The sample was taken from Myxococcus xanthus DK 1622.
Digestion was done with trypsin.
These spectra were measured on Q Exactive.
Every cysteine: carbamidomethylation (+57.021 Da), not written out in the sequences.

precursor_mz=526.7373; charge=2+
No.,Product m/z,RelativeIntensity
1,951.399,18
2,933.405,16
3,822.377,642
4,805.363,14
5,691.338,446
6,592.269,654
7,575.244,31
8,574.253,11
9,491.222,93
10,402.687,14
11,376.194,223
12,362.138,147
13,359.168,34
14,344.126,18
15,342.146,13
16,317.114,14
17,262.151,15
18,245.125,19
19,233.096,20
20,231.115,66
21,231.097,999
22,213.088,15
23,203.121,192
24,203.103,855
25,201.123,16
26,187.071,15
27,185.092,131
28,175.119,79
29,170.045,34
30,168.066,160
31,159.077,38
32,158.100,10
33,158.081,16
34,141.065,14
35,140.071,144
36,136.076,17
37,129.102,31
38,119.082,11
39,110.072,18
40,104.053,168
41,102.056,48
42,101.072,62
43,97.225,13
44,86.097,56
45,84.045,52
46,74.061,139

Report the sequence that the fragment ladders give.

The neutral mass is 1051.460 Da for the 2+ precursor at m/z 526.7373.

Reading the y ions from the C-terminus, with water plus a proton (19.018) as the start:
y1 175.119: +156.101 = R
y2 262.151: +87.032 = S
y3 376.194: +114.043 = N
y4 491.222: +115.028 = D
y5 592.269: +101.047 = T
y6 691.338: +99.069 = V
y7 822.377: +131.039 = M
What remains between the final y ion and the whole peptide (MH+)? 230.09 = a gap consistent with E + T, or M + V

b series, read from the N-terminus, beginning at a proton (1.007):
b2 231.097: +230.090 = a gap consistent with E + T, or M + V
b3 362.138: +131.041 = M

That gives [230.090 Da]MVTDNSR; these steps do not settle the rest.

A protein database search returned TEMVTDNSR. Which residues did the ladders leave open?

230.090 = TE (calculated 230.090)
Peptide mass: 1051.460 Da (calculated).

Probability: 99%
Fragment matches: 74.061 -> a1, 84.045 -> imm(E-H2O), 102.056 -> imm(E), 104.053 -> imm(M), 175.119 -> y1, 201.123 -> internal-VT, 203.103 -> a2, 203.121 -> internal-MV-CO, 213.088 -> b2-H2O, 231.097 -> b2, 231.115 -> internal-MV, 245.125 -> y2-NH3, 262.151 -> y2, 344.126 -> b3-H2O, 359.168 -> y3-NH3, 362.138 -> b3, 376.194 -> y3, 402.687 -> y7-H2O 2+, 491.222 -> y4, 574.253 -> y5-H2O, 575.244 -> y5-NH3, 592.269 -> y5, 691.338 -> y6, 822.377 -> y7, 933.405 -> y8-H2O